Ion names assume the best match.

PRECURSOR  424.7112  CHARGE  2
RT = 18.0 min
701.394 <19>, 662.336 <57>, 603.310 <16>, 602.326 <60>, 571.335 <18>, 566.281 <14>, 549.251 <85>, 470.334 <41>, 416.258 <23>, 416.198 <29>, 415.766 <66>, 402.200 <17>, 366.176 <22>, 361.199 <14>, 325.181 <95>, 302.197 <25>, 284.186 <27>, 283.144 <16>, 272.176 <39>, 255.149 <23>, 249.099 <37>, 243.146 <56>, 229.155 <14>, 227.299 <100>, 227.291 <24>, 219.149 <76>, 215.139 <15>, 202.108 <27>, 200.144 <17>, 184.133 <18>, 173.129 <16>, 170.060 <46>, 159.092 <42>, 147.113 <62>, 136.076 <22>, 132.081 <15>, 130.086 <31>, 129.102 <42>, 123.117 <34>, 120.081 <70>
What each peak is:
mz,ion
147.113,y1 +K
549.251,y5
662.336,y6 +L
129.102,y1-18
130.086,y1-17
272.176,a2
416.198,precursor-17^2+
159.092,W immonium
Peptide: WLGESEK (0.95)
Modified residues: none; Theoretical neutral mass: 847.4076 Da; Bonds covered: 3 of 6; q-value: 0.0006; Observed mass: 847.408 Da; Order not shown by the fragments: G3-E6

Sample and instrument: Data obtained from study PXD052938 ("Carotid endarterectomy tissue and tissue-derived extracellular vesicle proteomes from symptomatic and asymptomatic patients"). The sample comes from Homo sapiens. The digest was prepared with trypsin. Recorded with HCD fragmentation (instrument: Orbitrap Exploris 480).